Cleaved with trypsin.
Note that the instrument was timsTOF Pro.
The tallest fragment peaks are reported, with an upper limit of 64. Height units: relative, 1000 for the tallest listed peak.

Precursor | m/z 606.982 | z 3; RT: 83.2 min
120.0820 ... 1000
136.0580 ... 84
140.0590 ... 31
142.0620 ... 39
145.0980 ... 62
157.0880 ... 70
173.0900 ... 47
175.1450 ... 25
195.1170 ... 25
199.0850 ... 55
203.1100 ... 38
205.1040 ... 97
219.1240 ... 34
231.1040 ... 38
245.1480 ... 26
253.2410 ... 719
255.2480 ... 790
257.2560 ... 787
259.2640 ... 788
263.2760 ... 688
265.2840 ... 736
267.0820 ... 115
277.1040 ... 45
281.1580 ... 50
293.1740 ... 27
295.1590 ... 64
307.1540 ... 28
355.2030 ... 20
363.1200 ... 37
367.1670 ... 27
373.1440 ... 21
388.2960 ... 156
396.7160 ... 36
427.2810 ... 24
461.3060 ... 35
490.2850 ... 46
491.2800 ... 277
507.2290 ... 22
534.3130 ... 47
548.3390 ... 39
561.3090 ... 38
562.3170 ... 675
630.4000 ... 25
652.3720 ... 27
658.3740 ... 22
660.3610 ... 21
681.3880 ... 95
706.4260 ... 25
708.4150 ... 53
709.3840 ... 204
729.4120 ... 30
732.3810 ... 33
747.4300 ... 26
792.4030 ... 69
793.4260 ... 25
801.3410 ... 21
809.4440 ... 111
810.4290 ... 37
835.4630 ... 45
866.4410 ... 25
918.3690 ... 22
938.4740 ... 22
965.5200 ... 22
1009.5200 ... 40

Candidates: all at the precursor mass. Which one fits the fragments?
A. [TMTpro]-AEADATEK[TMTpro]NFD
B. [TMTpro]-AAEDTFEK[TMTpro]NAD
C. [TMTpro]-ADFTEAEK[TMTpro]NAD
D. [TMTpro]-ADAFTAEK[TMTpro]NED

Choice D, [TMTpro]-ADAFTAEK[TMTpro]NED. b and y ions with a match: 0 for A, 1 for B, 1 for C and 7 for D.

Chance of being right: 0.99
Fragment matches: 120.0820 = F immonium, 491.2800 = b2, 534.3130 = a3, 562.3170 = b3, 681.3880 = a4, 709.3840 = b4, 747.4300 = int(AEK[TMTpro]N), 792.4030 = y4-17, 809.4440 = y4, 810.4290 = b5, 938.4740 = y5, 1009.5200 = y6